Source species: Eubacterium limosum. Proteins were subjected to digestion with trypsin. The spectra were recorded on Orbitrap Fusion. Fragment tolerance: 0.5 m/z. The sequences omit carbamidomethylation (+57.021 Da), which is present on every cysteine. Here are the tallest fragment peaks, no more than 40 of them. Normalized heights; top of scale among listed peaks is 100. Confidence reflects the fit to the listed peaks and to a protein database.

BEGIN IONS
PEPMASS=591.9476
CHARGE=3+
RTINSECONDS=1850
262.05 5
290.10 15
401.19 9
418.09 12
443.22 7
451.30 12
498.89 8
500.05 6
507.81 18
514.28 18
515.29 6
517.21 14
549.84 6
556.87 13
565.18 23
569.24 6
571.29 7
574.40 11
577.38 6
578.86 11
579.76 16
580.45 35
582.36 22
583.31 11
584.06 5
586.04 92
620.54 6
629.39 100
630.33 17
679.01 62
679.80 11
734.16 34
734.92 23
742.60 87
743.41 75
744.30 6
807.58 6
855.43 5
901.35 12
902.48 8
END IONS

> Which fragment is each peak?
443.22 (y3), 514.28 (y4), 855.43 (y7), 578.86 (y10 2+), 679.01 (y12 2+), 807.58 (y14 2+), 290.10 (b2), 418.09 (b3), 517.21 (b4), 620.54 (y11-H2O 2+), 901.35 (b8-H2O), 451.30 (b8-H2O 2+), 507.81 (b9-H2O 2+), 262.05 (a2), 629.39 (y5 or y11 2+), 742.60 (y13 2+ or y6), 586.04 (p-H2O 3+), 515.29 (y4 M+1), 902.48 (b8-H2O M+1)

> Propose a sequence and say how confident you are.
* CEQVTEATILDAMHR [firm, 99%]

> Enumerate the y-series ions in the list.
y3, y4, y7, y10, y12 and y14.

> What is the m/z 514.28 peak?
What appears at m/z 514.28 is y4, namely the last 4 residues (AMHR), charge 1+.

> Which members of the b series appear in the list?
b2, b3 and b4.